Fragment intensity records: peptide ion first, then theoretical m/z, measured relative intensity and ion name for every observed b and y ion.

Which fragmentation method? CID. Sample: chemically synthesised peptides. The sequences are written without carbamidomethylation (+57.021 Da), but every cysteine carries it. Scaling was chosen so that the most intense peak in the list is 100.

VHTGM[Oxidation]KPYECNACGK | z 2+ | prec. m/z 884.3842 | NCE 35
[338.182]=17 (b3)
[364.165]=10 (y3)
[395.204]=2 (b4)
[435.202]=5 (y4)
[501.194]=2 (y8(2+))
[542.239]=10 (b5)
[549.245]=7 (y5)
[667.287]=17 (b11(2+))
[670.334]=12 (b6)
[687.286]=5 (y11(2+))
[709.276]=43 (y6)
[766.321]=21 (y13(2+))
[767.387]=5 (b7)
[782.821]=5 (b13(2+))
[811.331]=7 (b14(2+))
[834.850]=38 (y14(2+))
[838.318]=24 (y7)
[1001.382]=5 (y8)
[1059.493]=5 (b9)
[1098.434]=100 (y9)
[1219.523]=5 (b10)
[1226.529]=5 (y10)
[1333.566]=17 (b11)
[1373.565]=5 (y11)
[1404.604]=5 (b12)
[1430.586]=14 (y12)
[1531.634]=17 (y13)
[1564.634]=14 (b13)

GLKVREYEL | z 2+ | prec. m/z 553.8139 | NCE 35
[171.113]=3 (b2)
[261.145]=2 (y2)
[299.208]=2 (b3)
[342.214]=2 (b6(2+))
[398.276]=19 (b4)
[424.208]=13 (y3)
[468.761]=94 (y7(2+))
[488.267]=100 (b8(2+))
[525.303]=7 (y8(2+))
[683.420]=18 (b6)
[709.352]=36 (y5)
[808.420]=61 (y6)
[846.483]=25 (b7)
[936.515]=19 (y7)
[975.526]=13 (b8)

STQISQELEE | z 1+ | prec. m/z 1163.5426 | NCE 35
[430.230]=1 (b4)
[517.262]=2 (b5)
[645.320]=6 (b6)
[647.288]=6 (y5)
[734.320]=14 (y6)
[774.363]=25 (b7)
[847.404]=5 (y7)
[887.447]=54 (b8)
[975.463]=5 (y8)
[1016.490]=100 (b9)

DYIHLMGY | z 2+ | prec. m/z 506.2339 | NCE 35
[182.081]=22 (y1)
[239.103]=53 (y2)
[279.098]=16 (b2)
[370.143]=7 (y3)
[392.182]=3 (b3)
[415.697]=4 (b7(2+))
[448.720]=3 (y7(2+))
[483.227]=28 (y4)
[529.241]=6 (b4)
[620.286]=14 (y5)
[642.325]=15 (b5)
[733.370]=49 (y6)
[773.365]=100 (b6)
[830.387]=39 (b7)

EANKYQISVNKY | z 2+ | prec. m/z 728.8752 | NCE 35
[310.176]=18 (y2)
[315.130]=6 (b3)
[367.677]=4 (b6(2+))
[424.219]=36 (y3)
[426.235]=8 (y7(2+))
[443.225]=8 (b4)
[467.735]=8 (b8(2+))
[507.766]=8 (y8(2+))
[517.269]=6 (b9(2+))
[523.287]=20 (y4)
[571.814]=28 (y9(2+))
[574.291]=4 (b10(2+))
[606.288]=22 (b5)
[610.320]=100 (y5)
[628.835]=32 (y10(2+))
[638.338]=44 (b11(2+))
[664.354]=58 (y11(2+))
[723.404]=12 (y6)
[734.347]=6 (b6)
[847.431]=72 (b7)
[851.462]=36 (y7)
[934.463]=16 (b8)
[1014.525]=62 (y8)
[1033.531]=42 (b9)
[1142.620]=10 (y9)
[1147.574]=40 (b10)
[1256.663]=8 (y10)
[1275.669]=2 (b11)

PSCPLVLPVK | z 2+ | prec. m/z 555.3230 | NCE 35
[185.092]=5 (b2)
[246.181]=1 (y2)
[343.234]=24 (y3)
[345.123]=20 (b3)
[383.265]=3 (y7(2+))
[442.175]=3 (b4)
[456.318]=34 (y4)
[463.281]=47 (y8(2+))
[506.797]=2 (y9(2+))
[654.328]=19 (b6)
[668.471]=6 (y6)
[765.523]=100 (y7)
[767.412]=23 (b7)
[925.554]=30 (y8)
[963.533]=8 (b9)
[1012.586]=12 (y9)